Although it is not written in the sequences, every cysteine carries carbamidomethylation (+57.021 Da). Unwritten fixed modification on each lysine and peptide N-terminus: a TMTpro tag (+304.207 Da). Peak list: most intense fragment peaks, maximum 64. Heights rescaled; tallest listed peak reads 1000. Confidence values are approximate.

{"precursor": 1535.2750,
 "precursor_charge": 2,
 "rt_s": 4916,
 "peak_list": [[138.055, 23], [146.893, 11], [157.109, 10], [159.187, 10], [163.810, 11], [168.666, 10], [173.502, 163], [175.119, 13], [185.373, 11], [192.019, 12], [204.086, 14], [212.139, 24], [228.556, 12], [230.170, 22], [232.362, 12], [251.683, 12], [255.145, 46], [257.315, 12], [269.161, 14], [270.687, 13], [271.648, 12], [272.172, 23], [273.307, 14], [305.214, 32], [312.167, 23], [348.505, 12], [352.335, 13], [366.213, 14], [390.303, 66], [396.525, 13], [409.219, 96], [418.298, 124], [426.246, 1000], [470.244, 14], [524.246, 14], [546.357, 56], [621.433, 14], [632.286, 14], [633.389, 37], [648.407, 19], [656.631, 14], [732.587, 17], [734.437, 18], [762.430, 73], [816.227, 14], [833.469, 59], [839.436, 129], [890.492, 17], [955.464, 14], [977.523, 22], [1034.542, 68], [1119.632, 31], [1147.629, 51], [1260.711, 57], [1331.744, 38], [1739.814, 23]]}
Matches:
1) LQSEAGSGILAPAGMGLEEDGLQDPGPR	high
PTMs: only the fixed ones
Elemental formula: C124[13C]7H214N34[15N]2O46S
Theoretical neutral mass: 3068.5409 Da
Mass error: -1.8 ppm
Protein's organism: Rattus norvegicus
Measured neutral mass: 3068.535 Da
Fragment ions:
| m/z | ion |
|---|---|
| 426.246 | y4 |
| 839.436 | y8 |
| 418.298 | b1 |
| 409.219 | y4-17 |
| 762.430 | b4 |
| 1034.542 | b8 |
| 390.303 | a1 |
| 833.469 | b5 |
| 1260.711 | b10 |
| 546.357 | b2 |
| 1147.629 | b9 |
| 255.145 | y2-17 |
| 1331.744 | b11 |
| 633.389 | b3 |
| 305.214 | cleaved tag |
| 1119.632 | a9 |
| 272.172 | y2 |
| 312.167 | y3-17 |
| 977.523 | b7 |
| 734.437 | a4 |
| 890.492 | b6 |
| 524.246 | y5-17 |
| 175.119 | y1 |
| 157.109 | y1-18 |

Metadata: The sample was sourced from Rattus norvegicus. Experimental condition: material: whole brain. Digestion: trypsin. Fragmentation was carried out by HCD, with Orbitrap Fusion as the instrument.